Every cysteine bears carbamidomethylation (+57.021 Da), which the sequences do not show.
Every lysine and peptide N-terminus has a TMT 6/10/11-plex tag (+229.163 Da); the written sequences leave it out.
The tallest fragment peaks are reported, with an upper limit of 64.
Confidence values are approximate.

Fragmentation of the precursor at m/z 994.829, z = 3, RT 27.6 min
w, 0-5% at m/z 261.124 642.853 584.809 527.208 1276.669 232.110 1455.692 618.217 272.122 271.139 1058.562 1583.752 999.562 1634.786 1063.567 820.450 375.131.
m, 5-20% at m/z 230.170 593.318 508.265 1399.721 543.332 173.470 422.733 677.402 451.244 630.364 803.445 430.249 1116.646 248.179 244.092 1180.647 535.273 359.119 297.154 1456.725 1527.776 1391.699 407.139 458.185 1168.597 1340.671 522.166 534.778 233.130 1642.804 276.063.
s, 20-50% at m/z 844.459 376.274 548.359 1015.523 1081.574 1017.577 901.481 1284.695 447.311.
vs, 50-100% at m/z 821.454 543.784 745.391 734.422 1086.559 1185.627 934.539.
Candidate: AEISDVGNAVVDGADCVM[+15.9949]LSGETAK
Match confidence: near certain
PTMs: oxidation on M18
Elemental formula: C118[13C]8H210N30[15N]2O46S2
Theoretical neutral mass: 2981.4727 Da
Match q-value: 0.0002
Protein's organism: Chaetomium thermophilum
Neutral mass: 2981.465 Da
Ions assigned: 821.454 y6, 745.391 b5, 734.422 y5, 1086.559 b9, 1185.627 b10, 934.539 y7, 844.459 b6, 376.274 y1, 548.359 y3, 1015.523 b8, 1081.574 y8, 1017.577 y8-CH4SO, 901.481 b7, 1284.695 b11, 447.311 y2, 230.170 cleaved tag, 1399.721 b12, 543.332 b3, 677.402 y4, 630.364 b4, 803.445 y6-H2O, 430.249 b2, 1116.646 y9-CH4SO, 244.092 int DGA, 1180.647 y9, 359.119 int DGAD, 1527.776 b14, 1391.699 y11-CH4SO, 407.139 int CVM[+15.9949], 1168.597 b10-NH3, 1340.671 y10, 522.166 int DCVM[+15.9949], 233.130 int M[+15.9949]L-CO, 1642.804 b15, 276.063 int DC, 261.124 int M[+15.9949]L, 1276.669 y10-CH4SO, 1455.692 y11, 272.122 int DVG, 271.139 int VGN, 1058.562 a9, 1583.752 y13, 1634.786 y14-CH4SO, 1063.567 y8-H2O, 375.131 int DCV

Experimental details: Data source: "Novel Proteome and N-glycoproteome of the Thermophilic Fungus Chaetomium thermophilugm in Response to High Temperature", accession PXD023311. Species sampled: Thermochaetoides thermophila. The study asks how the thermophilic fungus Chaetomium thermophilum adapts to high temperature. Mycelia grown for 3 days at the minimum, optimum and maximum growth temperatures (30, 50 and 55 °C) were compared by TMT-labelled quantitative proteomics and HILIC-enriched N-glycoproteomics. Experimental condition: strain: CGMCC 3.17990; material: mycelium; medium: CCM medium; time: 3 days growth; temperature: 30, 50 and 55 °C mixed in one TMT set; fraction: 10. The proteins were cleaved with trypsin. Fragmentation: HCD; instrument: Q Exactive Plus.